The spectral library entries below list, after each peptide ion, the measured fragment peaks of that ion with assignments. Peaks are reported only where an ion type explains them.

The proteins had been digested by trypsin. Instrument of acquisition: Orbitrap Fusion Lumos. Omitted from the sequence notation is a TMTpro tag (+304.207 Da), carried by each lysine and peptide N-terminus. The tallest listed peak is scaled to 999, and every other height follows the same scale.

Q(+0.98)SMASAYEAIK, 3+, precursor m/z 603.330
mz:136.075; i:435; id:imm(Y)
mz:265.117; i:58; id:int. YE-CO
mz:293.112; i:174; id:int. YE
mz:305.215; i:59; id:tag ion
mz:364.150; i:75; id:int. AYE
mz:434.255; i:111; id:b(1)
mz:451.319; i:999; id:y(1)
mz:521.289; i:132; id:b(2)
mz:564.404; i:462; id:y(2)
mz:635.440; i:302; id:y(3)
mz:652.328; i:210; id:b(3)
mz:723.363; i:202; id:b(4)
mz:764.483; i:109; id:y(4)
mz:792.387; i:338; id:b(5)-H2O
mz:810.399; i:255; id:b(5)
mz:863.426; i:197; id:b(6)-H2O
mz:881.435; i:518; id:b(6)
mz:927.549; i:57; id:y(5)
Match confidence: firm, 99%

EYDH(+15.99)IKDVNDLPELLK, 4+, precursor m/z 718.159
mz:136.076; i:82; id:imm(Y)
mz:199.108; i:171; id:int. PE-CO
mz:227.102; i:305; id:int. PE
mz:340.186; i:219; id:int. LPE
mz:433.205; i:107; id:b(4)^2+
mz:434.256; i:174; id:b(1)
mz:451.319; i:999; id:y(1)
mz:452.295; i:155; id:y(5)^2+
mz:452.796; i:160; id:y(5)^2+ iso1
mz:470.934; i:115; id:b(6)^3+
mz:509.276; i:530; id:b(7)^3+
mz:542.296; i:82; id:b(8)^3+
mz:548.335; i:93; id:int. KD
mz:564.404; i:602; id:y(2)
mz:677.488; i:408; id:y(3)
mz:705.897; i:204; id:b(6)^2+
mz:712.347; i:156; id:b(3)
mz:763.411; i:262; id:b(7)^2+
mz:763.911; i:317; id:b(7)^2+ iso1
mz:806.530; i:131; id:y(4)
mz:812.945; i:137; id:b(8)^2+
mz:865.402; i:109; id:b(4)
mz:869.967; i:133; id:b(9)^2+
mz:903.585; i:362; id:y(5)
mz:927.479; i:736; id:b(10)^2+
mz:984.023; i:186; id:b(11)^2+
Match confidence: good, 90%

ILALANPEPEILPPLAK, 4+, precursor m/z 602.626
mz:199.107; i:137; id:int. PE-CO
mz:227.102; i:437; id:int. PE
mz:308.196; i:89; id:int. LPP
mz:340.186; i:268; id:int. PEI
mz:366.751; i:247; id:y(4)^2+
mz:415.275; i:999; id:y(5)^2+
mz:418.299; i:178; id:b(1)
mz:451.318; i:343; id:y(1)
mz:453.197; i:134; id:int. PEPE
mz:522.355; i:505; id:y(2)
mz:531.382; i:203; id:b(2)
mz:635.438; i:212; id:y(3)
mz:715.501; i:331; id:b(4)
mz:732.492; i:290; id:y(4)
mz:745.453; i:147; id:y(11)-H2O^2+
mz:786.538; i:198; id:b(5)
mz:829.543; i:352; id:y(5)
mz:900.583; i:431; id:b(6)
mz:1126.674; i:128; id:b(8)
Match confidence: firm, 99%